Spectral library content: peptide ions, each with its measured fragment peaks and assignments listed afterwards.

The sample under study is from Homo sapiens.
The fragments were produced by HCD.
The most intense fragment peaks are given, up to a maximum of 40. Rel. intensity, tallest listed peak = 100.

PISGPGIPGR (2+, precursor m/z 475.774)
155.081 2 "int GP";
172.108 3;
175.119 4 "y1";
183.149 58 "a2";
201.123 2 "int IS";
211.144 14 "b2";
269.159 2;
297.192 2;
298.176 5 "b3";
299.135 3 "int SGPG";
312.167 12 "y3-NH3";
329.193 16 "y3";
355.197 2 "b4";
384.223 3;
394.208 1;
412.220 3;
442.277 2 "y4";
466.768 2 "prec-H2O(2+)";
491.260 1 "b6-H2O";
499.298 3 "y5";
594.360 1;
596.352 17 "y6";
653.373 19 "y7";
722.394 3 "y8-H2O";
723.385 2;
740.404 100 "y8";
750.386 1;
835.476 1 "y9-H2O";
853.487 15 "y9"
Probability: 99%

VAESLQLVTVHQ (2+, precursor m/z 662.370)
110.072 15 "H immonium";
143.119 24 "a2";
147.113 8;
171.114 49 "b2";
201.087 8 "int AE";
213.994 18;
217.138 100;
245.133 25;
255.020 19;
270.110 6;
273.029 7;
275.010 21;
284.136 60 "y2";
289.026 15;
302.155 7;
315.040 7;
317.020 26;
338.183 17 "int TVH";
383.201 15 "y3";
484.253 50 "y4";
496.995 8;
500.274 6 "b5";
531.272 8;
583.321 40 "y5";
597.811 19;
598.313 21;
653.347 13;
678.390 6 "y6-H2O";
696.406 44 "y6";
792.425 40;
806.453 6 "y7-H2O";
807.445 26 "y7-NH3";
824.462 25 "y7";
915.425 6;
921.473 21;
937.551 17 "y8";
1022.514 13;
1024.581 22 "y9";
1061.533 7;
1079.542 80
Probability: 99%

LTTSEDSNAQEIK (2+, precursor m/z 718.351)
102.055 22 "E immonium";
129.102 62 "y1-H2O";
130.086 37 "y1-NH3";
142.123 38;
147.113 65 "y1";
161.092 22 "int TS-CO";
169.133 17;
171.076 21 "int TS-H2O";
175.120 28;
187.144 91 "a2";
189.087 42 "int TS";
197.128 59 "b2-H2O";
203.102 18 "int TT";
215.139 70 "b2";
217.082 41 "int SE";
226.155 36;
260.196 30 "y2";
298.176 42 "b3-H2O";
300.118 19;
371.227 15 "y3-H2O";
389.238 23 "y3";
517.297 18 "y4";
561.284 22;
588.337 24 "y5";
602.278 21 "y11-H2O(2+)";
634.348 16;
643.798 19;
644.298 25;
665.852 23;
700.340 18;
701.331 17;
702.378 23 "y6";
789.411 53 "y7";
896.410 45;
904.437 84 "y8";
1033.480 52 "y9";
1120.512 79 "y10";
1122.547 20;
1221.560 100 "y11";
1322.606 15 "y12"
Probability: 99%

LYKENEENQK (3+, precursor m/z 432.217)
98.985 24;
101.071 7 "Q immonium";
102.055 20 "E immonium";
104.053 16;
116.071 13;
129.102 90 "y1-H2O";
130.086 14 "y1-NH3";
136.076 45 "Y immonium";
146.063 45;
147.113 26 "y1";
158.093 7;
174.058 40;
175.119 11;
208.954 10;
210.950 13;
249.160 24 "a2";
258.144 8 "y2-NH3";
288.167 26;
289.085 9;
292.166 16 "int YK";
345.680 25;
353.521 12;
360.235 14;
389.215 11 "y3";
423.202 11;
423.698 7;
488.294 10;
491.283 8;
501.233 15 "y4-NH3";
509.744 48 "y8(2+)";
518.258 17 "y4";
529.778 19;
575.327 21;
582.269 13 "y9-H2O(2+)";
582.765 19 "y9-NH3(2+)";
591.276 100 "y9(2+)";
690.351 54;
761.339 12 "y6";
872.367 7 "y7-H2O";
890.384 37 "y7"
Probability: 99%